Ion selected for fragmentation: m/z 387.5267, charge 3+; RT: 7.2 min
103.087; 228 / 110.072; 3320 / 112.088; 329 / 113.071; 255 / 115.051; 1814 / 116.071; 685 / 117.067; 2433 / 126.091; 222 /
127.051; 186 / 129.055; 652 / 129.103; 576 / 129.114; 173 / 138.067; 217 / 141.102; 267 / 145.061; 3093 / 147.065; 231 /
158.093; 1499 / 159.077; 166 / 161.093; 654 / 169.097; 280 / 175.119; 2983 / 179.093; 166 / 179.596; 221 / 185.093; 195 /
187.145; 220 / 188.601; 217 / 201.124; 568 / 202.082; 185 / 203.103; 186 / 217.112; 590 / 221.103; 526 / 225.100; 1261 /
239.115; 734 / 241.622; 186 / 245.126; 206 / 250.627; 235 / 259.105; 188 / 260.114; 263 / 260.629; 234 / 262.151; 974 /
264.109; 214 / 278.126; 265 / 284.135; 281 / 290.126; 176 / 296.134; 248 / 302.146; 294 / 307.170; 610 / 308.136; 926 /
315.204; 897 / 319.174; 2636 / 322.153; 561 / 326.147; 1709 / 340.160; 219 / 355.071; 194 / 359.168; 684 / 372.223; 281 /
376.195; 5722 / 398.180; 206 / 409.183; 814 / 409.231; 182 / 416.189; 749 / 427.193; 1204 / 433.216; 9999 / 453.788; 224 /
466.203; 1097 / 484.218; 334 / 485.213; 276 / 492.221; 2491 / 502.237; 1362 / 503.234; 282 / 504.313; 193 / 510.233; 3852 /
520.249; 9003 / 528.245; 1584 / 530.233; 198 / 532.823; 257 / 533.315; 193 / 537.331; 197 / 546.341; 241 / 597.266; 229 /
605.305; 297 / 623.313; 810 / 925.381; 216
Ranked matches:
- TSHTTISGGGSR	almost certain
Modifications: none
Elemental formula: C45H77N17O19
Monoisotopic mass: 1159.5582 Da
Explained intensity: 81%
Bond coverage: 9 of 11
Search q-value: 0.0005
Measured neutral mass: 1159.558 Da
Peptide ends: one end was not made by the enzyme
Assigned peaks: 110.07 is H immonium | 112.09 is R-NH3 immonium | 115.05 is GG internal | 117.07 is SG-CO internal | 127.05 is SG-H2O internal | 129.11 is R immonium | 145.06 is SG internal | 158.09 is y1-NH3 | 161.09 is a2 | 175.12 is y1 | 179.60 is y4-H2O++ | 185.09 is TT-H2O internal | 188.60 is y4++ | 201.12 is IS internal | 202.08 is SGG internal | 203.10 is TT internal | 217.11 is y5++ | 221.10 is HT-H2O internal | 225.10 is SH internal | 239.12 is HT internal | 245.13 is y2-NH3 | 259.11 is SGGG internal | 260.63 is y6++ | 262.15 is y2 | 302.15 is y3-NH3 | 308.14 is b3-H2O | 319.17 is y3 | 322.15 is HTT-H2O internal | 326.15 is b3 | 340.16 is HTT internal | 359.17 is y4-NH3 | 376.20 is y4 | 409.18 is b4-H2O | 416.19 is y5-NH3 | 427.19 is b4 | 433.22 is y5 | 502.24 is y6-H2O | 510.23 is b5-H2O | 520.25 is y6 | 528.25 is b5 | 623.31 is b6-H2O

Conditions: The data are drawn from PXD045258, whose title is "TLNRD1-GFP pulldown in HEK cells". The sample was sourced from Homo sapiens. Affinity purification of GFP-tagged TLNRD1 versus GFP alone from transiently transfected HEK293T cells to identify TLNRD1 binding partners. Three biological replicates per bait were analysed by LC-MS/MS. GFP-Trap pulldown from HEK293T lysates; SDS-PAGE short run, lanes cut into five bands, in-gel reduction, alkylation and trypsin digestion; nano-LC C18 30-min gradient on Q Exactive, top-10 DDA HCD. Conditions of this sample: strain: HEK293T; material: cell lysate; genotype: transient expression of GFP-TLNRD1; treatment: GFP-TLNRD1 bait; medium: DMEM with 10% fetal bovine serum; extract: GFP-Trap pulldown. The enzyme used for digestion was trypsin. The measurements used Orbitrap Fusion Lumos as the mass spectrometer and HCD for fragmentation.